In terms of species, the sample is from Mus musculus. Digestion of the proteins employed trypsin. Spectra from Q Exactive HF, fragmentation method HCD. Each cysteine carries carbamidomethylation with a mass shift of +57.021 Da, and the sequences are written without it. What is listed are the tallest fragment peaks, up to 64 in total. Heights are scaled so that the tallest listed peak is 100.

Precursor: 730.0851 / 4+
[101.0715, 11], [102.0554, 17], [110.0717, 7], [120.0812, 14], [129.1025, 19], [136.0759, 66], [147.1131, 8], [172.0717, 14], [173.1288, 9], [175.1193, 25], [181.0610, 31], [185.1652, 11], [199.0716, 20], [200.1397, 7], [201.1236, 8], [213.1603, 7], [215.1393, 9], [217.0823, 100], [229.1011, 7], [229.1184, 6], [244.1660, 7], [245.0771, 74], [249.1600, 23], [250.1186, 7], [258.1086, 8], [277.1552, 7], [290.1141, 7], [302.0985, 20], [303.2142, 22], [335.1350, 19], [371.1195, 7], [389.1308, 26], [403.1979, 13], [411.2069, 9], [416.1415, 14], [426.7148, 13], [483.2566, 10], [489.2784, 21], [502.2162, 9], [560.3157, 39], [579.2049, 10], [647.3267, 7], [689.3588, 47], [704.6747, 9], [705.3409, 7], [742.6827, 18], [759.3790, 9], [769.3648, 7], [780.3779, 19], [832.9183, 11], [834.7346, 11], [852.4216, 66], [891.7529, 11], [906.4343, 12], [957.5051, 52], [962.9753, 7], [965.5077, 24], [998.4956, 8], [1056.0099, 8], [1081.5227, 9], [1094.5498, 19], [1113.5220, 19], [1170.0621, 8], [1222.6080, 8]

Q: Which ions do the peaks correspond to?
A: 175.1193: y1 +R | 303.2142: y2 +K | 489.2784: y4 +GE | 560.3157: y5 +A | 689.3588: y6 +E | 852.4216: y7 +Y | 426.7148: y7 2+ | 965.5077: y8 +L | 483.2566: y8 2+ | 1094.5498: y9 +E | 1222.6080: y10 +Q | 647.3267: y11 2+ +A | 832.9183: y14 2+ +KQD | 906.4343: y15 2+ +M[Oxidation] | 962.9753: y16 2+ +L | 998.4956: y17 2+ +A | 1056.0099: y18 2+ +D | 1113.5220: y19 2+ +D | 742.6827: y19 3+ | 1170.0621: y20 2+ +L | 780.3779: y20 3+ | 834.7346: y21 3+ +Y | 891.7529: y23 3+ +GN | 245.0771: b2 +DE | 302.0985: b3 +G | 416.1415: b4 +N | 579.2049: b5 +Y | 1081.5227: y19-CH4SO 2+ | 217.0823: a2 | 172.0717: int. GN | 201.1236: int. LD-CO | 229.1184: int. LD | 249.1600: int. YL-CO | 258.1086: int. QE | 277.1552: int. YL | 335.1350: int. GNY | 101.0715: Imm-Q | 102.0554: Imm-E | 136.0759: Imm-Y

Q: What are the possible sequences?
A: DEGNYLDDALM[Oxidation]KQDAQELYEAGEKR
How sure: 0.99
Also possible: none

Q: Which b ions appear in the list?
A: b2, b3, b4 and b5.

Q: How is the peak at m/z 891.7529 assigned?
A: The peak at m/z 891.7529 comes from y23 3+, that is, the last 23 residues (GNYLDDALMKQDAQELYEAGEKR), charge 3+.

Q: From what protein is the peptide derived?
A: Annexin A4 (Anxa4, P97429), residues 161 to 185.